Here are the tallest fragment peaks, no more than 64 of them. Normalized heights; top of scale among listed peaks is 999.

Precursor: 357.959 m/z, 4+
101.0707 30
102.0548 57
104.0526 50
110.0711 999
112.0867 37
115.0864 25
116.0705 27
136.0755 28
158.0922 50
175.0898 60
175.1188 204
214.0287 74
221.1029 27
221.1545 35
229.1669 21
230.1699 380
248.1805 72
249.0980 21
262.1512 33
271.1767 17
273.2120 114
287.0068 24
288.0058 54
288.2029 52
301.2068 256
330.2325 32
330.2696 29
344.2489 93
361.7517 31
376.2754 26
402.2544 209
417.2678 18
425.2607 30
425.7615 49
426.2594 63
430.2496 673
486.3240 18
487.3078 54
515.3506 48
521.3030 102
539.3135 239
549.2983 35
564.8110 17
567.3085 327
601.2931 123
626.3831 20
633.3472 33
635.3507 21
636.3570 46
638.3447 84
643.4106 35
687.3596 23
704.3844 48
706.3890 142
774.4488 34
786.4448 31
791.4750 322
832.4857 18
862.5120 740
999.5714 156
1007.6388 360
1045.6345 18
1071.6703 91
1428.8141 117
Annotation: Q immonium at 101.0707, E immonium at 102.0548, M immonium at 104.0526, H immonium at 110.0711, R-NH3 immonium at 112.0867, y1-NH3 at 158.0922, y1 at 175.1188, intact tag at 230.1699, a1 at 273.2120, b1 at 301.2068, a2 at 402.2544, b2 at 430.2496, int QK(+229.16) at 486.3240, y2-NH3 at 515.3506, a3 at 539.3135, b3-H2O at 549.2983, y7++ at 564.8110, b3 at 567.3085, b4 at 638.3447, y3-NH3 at 643.4106, y4-NH3 at 774.4488, y4 at 791.4750, y5 at 862.5120, y6 at 999.5714, precursor at 1428.8141
Peptide call: (+229.16)-AEHAMQK(+229.16)R, highly likely
Modified residues: a TMT 6/10/11-plex tag on the N-terminus and a TMT 6/10/11-plex tag on K7
Theoretical neutral mass: 1427.8073 Da
Cleavages seen: 5 of 7
Species: Homo sapiens
Residues whose order the peaks leave open: M5-K7

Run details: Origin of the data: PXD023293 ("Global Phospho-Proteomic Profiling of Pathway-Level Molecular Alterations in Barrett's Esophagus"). Species: Homo sapiens. The sample: material: esophageal biopsy; multiplexed: Barrett's esophagus, paired adjacent normal and non-Barrett's control biopsies. Digestion protease: trypsin. Spectra from Q Exactive HF-X. Fragments with a clear isotope pattern were recalculated as singly charged ions.